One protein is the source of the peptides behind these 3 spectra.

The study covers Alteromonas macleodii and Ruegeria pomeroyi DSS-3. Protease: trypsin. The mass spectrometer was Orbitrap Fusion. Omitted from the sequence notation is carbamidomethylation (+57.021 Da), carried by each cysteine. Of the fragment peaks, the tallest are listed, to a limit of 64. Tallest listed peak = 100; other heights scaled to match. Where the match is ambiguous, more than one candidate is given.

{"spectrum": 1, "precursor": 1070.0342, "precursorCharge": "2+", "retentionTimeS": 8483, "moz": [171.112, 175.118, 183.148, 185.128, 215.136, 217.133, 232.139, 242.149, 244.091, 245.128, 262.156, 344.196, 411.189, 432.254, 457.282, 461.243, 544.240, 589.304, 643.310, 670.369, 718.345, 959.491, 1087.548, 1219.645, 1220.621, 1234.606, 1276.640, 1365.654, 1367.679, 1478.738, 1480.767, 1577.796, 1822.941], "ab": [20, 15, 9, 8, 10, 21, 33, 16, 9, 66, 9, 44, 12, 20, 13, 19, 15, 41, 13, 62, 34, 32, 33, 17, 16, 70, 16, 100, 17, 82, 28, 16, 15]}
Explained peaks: 175.118 (y1); 217.133 (PF-CO internal); 242.149 (QI internal); 245.128 (PF internal); 344.196 (PFV internal); 457.282 (PFVI internal); 461.243 (y4); 544.240 (b5-H2O); 589.304 (y5); 643.310 (b6-H2O); 718.345 (y6); 959.491 (y8); 1087.548 (y9); 1234.606 (y10); 1365.654 (y11); 1478.738 (y12); 1577.796 (y13)
Proposed sequence: ETSPFVIMFQQIEQSAQR (0.99)

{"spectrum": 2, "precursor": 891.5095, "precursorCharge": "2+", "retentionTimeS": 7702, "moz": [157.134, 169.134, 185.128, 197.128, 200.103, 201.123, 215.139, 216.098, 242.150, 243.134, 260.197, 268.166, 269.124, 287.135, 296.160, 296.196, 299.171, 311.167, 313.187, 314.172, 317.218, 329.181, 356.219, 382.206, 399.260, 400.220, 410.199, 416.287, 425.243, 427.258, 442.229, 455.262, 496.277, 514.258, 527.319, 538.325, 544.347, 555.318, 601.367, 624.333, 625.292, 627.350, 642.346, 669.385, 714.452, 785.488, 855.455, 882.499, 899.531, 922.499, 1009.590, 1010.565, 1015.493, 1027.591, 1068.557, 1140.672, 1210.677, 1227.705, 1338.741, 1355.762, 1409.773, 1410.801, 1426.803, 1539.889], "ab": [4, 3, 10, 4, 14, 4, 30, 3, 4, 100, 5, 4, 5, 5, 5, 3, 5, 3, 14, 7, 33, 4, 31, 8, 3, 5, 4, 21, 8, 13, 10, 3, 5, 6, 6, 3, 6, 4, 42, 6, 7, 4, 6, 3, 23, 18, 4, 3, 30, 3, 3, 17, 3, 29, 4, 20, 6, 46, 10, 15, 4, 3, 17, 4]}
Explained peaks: 157.134 (IA-CO internal); 185.128 (IA internal); 200.103 (AQ internal); 201.123 (SL internal); 215.139 (a2); 216.098 (QS internal); 242.150 (LQ internal); 243.134 (b2); 260.197 (y2); 269.124 (AQS-H2O internal); 287.135 (AQS internal); 296.160 (EIA-H2O internal); 299.171 (NAL internal); 313.187 (IAQ internal); 314.172 (EIA internal); 317.218 (y3); 329.181 (QSL internal); 356.219 (b3); 399.260 (y4-NH3); 400.220 (IAQS internal); 416.287 (y4); 427.258 (b4); 442.229 (EIAQ internal); 527.319 (y5-NH3); 544.347 (y5); 555.318 (b5); 601.367 (y6); 624.333 (b6-H2O); 642.346 (b6); 669.385 (y13-H2O²⁺); 714.452 (y7); 785.488 (y8); 882.499 (prec-H2O²⁺); 899.531 (y9); 1010.565 (y10-NH3); 1027.591 (y10); 1140.672 (y11); 1210.677 (y12-NH3); 1227.705 (y12); 1338.741 (y13-NH3); 1355.762 (y13); 1409.773 (y14-NH3); 1426.803 (y14); 1539.889 (y15)
Proposed sequence: IEIAQSLQNALGQVGIK (0.99)

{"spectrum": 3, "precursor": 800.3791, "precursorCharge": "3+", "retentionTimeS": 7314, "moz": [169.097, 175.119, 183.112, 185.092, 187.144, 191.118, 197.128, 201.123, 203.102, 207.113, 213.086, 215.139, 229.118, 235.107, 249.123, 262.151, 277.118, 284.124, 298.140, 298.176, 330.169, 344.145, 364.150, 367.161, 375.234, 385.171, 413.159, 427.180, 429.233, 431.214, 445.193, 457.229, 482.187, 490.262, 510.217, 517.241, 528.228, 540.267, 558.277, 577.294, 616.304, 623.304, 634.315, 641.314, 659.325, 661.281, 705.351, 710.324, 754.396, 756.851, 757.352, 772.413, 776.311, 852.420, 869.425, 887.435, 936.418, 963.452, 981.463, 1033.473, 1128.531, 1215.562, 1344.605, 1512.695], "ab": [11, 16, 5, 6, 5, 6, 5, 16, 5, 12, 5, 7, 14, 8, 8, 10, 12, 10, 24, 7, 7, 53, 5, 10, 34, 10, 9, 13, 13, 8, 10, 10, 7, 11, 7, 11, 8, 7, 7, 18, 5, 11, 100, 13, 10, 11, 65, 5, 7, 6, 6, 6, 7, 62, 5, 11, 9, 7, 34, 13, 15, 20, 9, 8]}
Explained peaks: 169.097 (PA internal); 175.119 (y1); 185.092 (DP-CO internal); 187.144 (IT-CO internal); 197.128 (IT-H2O internal); 201.123 (a2); 203.102 (TT internal); 207.113 (SF-CO internal); 213.086 (DP internal); 215.139 (IT internal); 229.118 (b2); 235.107 (SF internal); 249.123 (FE-CO internal); 262.151 (y2); 277.118 (FE internal); 284.124 (DPA internal); 298.140 (PAE internal); 344.145 (b3); 364.150 (ESF internal); 375.234 (y3); 385.171 (PAES internal); 429.233 (a4); 431.214 (DITT internal); 445.193 (DDIT internal); 457.229 (b4); 490.262 (y4); 540.267 (b5-H2O); 558.277 (b5); 577.294 (y5); 616.304 (y6-H2O); 634.315 (y6); 641.314 (b6-H2O); 659.325 (b6); 661.281 (PAESFE internal); 705.351 (y7); 754.396 (b7-H2O); 756.851 (y14²⁺); 757.352 (y14²⁺ iso1); 772.413 (b7); 852.420 (y8); 869.425 (b8-H2O); 887.435 (b8); 963.452 (y9-H2O); 981.463 (y9); 1128.531 (y10); 1215.562 (y11); 1344.605 (y12); 1512.695 (y14)
Proposed sequence: IDDITTLDPAESFEFAGSDLSR (0.99)

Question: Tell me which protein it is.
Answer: Peptide/opine/nickel uptake family ABC transporter, periplasmic substrate-binding protein (SPO1543, Q5LT71, Ruegeria pomeroyi).

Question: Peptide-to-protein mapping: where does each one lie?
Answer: IDDITTLDPAESFEFAGSDLSR (41-62), IEIAQSLQNALGQVGIK (382-398), ETSPFVIMFQQIEQSAQR (495-512).

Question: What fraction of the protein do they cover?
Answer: Covered: 57 of 534 residues = 11%.